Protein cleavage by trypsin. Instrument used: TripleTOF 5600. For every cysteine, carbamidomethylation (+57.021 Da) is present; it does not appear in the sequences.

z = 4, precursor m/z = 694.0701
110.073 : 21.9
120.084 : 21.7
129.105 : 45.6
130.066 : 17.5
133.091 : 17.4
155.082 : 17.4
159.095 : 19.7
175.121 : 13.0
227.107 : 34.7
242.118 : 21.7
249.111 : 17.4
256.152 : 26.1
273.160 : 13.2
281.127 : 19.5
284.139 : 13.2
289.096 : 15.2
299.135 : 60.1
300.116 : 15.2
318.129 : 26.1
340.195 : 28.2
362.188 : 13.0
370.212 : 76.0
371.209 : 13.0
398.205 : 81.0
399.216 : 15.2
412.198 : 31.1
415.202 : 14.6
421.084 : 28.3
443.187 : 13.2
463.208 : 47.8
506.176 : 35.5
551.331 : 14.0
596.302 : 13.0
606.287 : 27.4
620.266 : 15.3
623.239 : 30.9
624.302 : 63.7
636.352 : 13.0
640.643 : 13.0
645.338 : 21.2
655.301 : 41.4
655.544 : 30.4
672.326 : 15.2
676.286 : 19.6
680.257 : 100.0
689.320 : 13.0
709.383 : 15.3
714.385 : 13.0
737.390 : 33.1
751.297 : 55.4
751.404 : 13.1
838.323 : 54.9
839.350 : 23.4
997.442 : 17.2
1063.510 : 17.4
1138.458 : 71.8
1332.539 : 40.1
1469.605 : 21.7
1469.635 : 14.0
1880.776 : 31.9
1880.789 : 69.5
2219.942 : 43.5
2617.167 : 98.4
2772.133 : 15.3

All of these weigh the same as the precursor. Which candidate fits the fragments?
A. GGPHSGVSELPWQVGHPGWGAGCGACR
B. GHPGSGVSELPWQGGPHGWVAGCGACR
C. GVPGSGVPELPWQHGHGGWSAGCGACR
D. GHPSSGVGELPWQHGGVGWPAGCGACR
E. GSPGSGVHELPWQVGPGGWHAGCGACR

C = GVPGSGVPELPWQHGHGGWSAGCGACR. Tally of matched b and y ions: 5 for A, 5 for B, 14 for C, 5 for D and 8 for E.

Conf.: 99%
Peak labels: 110.073 is imm H, 175.121 is y1, 289.096 is int(AGC), 299.135 is int(PGSG), 318.129 is y2-NH3, 370.212 is a5, 398.205 is b5, 412.198 is int(PWQ), 463.208 is y4, 623.239 is y5, 680.257 is y6, 751.297 is y7, 838.323 is y8, 997.442 is y18^2, 1138.458 is y11, 1332.539 is y13, 1469.605 is y14, 1880.776 is y17, 2219.942 is y20, 2617.167 is y25